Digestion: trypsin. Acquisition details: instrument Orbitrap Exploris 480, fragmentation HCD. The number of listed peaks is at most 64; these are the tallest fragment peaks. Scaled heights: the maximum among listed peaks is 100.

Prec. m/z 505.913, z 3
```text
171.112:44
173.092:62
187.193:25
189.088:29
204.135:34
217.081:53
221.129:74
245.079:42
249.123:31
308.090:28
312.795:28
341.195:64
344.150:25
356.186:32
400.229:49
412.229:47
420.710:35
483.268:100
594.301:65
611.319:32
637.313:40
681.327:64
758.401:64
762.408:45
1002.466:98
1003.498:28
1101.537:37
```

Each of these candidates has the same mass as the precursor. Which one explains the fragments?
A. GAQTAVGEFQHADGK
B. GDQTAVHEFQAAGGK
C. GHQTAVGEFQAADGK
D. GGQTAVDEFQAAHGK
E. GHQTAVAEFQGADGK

GGQTAVDEFQAAHGK, choice D. Matched b and y fragment ions: 1 for A, 1 for B, 2 for C, 9 for D and 2 for E.

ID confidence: 99%
Fragment assignments: 171.112 [AV internal], 173.092 [TA internal], 204.135 [y2], 217.081 [DE-CO internal], 245.079 [DE internal], 341.195 [y3], 412.229 [y4], 483.268 [y5], 594.301 [y6-NH3], 611.319 [y6], 637.313 [y12²⁺], 758.401 [y7], 1002.466 [y9], 1101.537 [y10]